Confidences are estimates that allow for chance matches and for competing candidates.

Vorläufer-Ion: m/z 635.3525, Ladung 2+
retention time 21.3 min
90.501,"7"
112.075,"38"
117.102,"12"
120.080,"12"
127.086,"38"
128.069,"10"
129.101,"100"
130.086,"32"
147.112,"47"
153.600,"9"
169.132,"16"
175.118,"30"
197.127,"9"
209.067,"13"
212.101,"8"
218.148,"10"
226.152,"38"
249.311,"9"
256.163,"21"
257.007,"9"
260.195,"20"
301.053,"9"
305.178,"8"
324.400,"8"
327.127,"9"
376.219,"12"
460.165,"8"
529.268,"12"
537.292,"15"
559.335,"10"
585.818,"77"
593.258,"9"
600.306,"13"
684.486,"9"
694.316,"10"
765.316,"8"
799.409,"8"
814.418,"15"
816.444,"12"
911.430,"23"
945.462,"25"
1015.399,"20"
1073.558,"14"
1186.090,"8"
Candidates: {"VPKEQEAEVLK": 0.99}
Modified residues: none
Elemental formula: C56H96N14O19
Theoretical neutral mass: 1268.6976 Da
Intensity explained: 42%
Bonds covered: 6 of 10
Precursor neutral mass: 1268.690 Da
Ion assignments: 147.112 is y1 +K, 260.195 is y2 +L, 559.335 is y5 +AEV, 816.444 is y7 +QE, 537.292 is y9++ +KE, 585.818 is y10++ +P, 197.127 is b2 +VP, 129.101 is y1-H2O, 130.086 is y1-NH3, 799.409 is y7-NH3, 169.132 is a2

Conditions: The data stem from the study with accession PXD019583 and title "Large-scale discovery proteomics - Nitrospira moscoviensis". In terms of species, the sample is from Nitrospira moscoviensis. Conditions of this sample: run type: fraction series; strain: M-1; genome: NZ_CP011801.1; material: cells; medium: NOB mineral salts medium with nitrite; setting: membrane bioreactor, steady state; extract: soluble protein fraction, high pH reversed-phase fractionated; fraction: high pH fraction 1. The sample was digested using trypsin. Data were collected on Q Exactive.